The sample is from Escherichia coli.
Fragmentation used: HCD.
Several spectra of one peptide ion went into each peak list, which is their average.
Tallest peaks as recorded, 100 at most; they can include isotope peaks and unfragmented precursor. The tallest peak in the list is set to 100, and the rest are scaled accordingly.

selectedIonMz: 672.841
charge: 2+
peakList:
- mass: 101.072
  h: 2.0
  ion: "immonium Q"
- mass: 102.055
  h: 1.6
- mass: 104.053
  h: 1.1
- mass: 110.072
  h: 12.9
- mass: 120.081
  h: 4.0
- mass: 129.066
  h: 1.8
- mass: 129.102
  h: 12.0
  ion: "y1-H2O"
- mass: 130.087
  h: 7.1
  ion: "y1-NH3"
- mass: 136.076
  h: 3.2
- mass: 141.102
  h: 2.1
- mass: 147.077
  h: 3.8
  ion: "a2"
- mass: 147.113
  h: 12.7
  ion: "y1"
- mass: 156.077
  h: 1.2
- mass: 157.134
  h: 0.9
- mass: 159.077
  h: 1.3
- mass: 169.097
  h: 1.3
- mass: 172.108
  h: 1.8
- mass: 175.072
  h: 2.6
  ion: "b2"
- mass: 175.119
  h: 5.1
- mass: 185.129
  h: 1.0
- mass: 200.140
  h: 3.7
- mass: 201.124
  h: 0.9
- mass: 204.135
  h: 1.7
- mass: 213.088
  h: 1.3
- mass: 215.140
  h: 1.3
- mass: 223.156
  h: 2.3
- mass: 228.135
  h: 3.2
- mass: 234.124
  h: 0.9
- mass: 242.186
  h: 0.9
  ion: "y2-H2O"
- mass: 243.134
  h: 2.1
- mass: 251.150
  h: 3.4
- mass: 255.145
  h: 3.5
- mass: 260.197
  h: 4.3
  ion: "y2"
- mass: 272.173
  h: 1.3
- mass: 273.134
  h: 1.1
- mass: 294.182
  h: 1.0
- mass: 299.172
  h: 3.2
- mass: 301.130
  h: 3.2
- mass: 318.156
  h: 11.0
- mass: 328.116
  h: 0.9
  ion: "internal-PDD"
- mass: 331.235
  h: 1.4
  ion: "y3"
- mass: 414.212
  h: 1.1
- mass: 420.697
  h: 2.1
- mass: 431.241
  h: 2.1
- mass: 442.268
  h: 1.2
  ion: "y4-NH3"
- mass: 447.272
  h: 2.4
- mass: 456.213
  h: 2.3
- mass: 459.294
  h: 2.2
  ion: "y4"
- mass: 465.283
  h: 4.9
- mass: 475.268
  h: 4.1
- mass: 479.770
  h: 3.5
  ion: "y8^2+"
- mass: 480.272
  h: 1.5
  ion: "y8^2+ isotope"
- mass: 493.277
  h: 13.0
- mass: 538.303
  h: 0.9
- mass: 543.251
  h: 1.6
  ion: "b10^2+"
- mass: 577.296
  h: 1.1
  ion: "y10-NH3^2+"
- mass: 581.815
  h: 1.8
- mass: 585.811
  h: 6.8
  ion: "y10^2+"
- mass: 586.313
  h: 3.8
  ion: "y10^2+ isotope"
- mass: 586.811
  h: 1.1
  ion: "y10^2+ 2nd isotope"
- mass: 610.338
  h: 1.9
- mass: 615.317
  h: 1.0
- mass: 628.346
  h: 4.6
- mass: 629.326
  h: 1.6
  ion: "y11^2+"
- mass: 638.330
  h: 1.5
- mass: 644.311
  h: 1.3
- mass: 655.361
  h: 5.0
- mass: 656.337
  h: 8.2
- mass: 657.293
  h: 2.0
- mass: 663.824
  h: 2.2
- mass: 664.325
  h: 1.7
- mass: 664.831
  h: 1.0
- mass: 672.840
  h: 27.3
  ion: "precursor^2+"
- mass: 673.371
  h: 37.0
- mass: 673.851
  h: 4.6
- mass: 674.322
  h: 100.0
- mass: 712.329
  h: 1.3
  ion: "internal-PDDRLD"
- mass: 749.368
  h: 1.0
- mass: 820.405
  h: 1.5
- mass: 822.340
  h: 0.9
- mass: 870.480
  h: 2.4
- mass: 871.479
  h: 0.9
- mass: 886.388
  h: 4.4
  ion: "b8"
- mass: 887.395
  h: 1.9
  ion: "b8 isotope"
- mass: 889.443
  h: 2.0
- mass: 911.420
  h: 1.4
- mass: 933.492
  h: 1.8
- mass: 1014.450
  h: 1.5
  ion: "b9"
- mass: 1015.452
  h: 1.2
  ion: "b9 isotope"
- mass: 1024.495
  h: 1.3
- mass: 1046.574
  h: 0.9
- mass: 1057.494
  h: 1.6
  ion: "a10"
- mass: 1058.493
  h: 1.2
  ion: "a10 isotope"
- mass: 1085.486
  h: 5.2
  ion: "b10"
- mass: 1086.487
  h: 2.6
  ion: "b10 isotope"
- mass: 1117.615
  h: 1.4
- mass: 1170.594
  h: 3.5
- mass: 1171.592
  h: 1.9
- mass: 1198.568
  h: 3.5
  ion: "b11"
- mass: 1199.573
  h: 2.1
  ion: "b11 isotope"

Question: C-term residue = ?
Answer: It is lysine (K).

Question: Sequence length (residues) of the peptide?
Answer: The peptide is 12 residues long.

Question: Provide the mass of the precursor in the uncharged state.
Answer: Evaluating 2 × (m/z − 1.00728) gives 1343.667 Da.

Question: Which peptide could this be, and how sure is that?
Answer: SSPDDRLDQALK (prob. 99%)

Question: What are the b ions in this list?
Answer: b2, b8, b9, b10 and b11.